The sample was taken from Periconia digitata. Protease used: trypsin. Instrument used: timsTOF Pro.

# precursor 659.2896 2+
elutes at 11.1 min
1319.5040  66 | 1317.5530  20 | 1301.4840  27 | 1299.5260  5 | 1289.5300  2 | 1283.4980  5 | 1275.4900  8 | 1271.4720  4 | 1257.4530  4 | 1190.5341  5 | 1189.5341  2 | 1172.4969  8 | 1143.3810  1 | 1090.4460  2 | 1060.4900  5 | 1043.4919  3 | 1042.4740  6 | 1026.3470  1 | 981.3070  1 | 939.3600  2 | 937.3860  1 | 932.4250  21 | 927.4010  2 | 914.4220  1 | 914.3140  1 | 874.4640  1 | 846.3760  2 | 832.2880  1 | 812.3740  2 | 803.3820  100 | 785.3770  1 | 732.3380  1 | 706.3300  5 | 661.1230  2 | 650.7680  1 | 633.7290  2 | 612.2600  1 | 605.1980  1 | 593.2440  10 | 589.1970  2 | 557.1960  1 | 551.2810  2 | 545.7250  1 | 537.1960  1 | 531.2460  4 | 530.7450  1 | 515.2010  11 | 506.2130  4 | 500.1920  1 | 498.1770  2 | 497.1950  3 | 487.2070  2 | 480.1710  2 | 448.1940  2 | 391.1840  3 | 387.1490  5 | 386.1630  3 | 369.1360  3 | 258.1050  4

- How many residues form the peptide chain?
  12 amino acid residues.

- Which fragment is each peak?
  {"y3+ +SER": 391.18, "y4+ +D": 506.21, "y5+ +S": 593.24, "y6+ +L": 706.33, "y7+ +P": 803.38, "y8+ +E": 932.43, "y9+ +Q": 1060.49, "y9++": 530.75, "y10+ +E": 1189.53, "b3+ +GAE": 258.11, "b4+ +Q": 386.16, "b5+ +E": 515.20, "b6+ +P": 612.26, "b8+ +LS": 812.37, "b9+ +D": 927.40, "y7-H2O+": 785.38, "y8-H2O+": 914.42, "y9-H2O+": 1042.47, "y10-NH3+": 1172.50, "b4-NH3+": 369.14, "b5-H2O+": 497.20, "b5-NH3+": 498.18, "a5+": 487.21, "prec-NH3++": 650.77, "int. EQE": 387.15}

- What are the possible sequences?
  GAEQEPLSDSER - 99%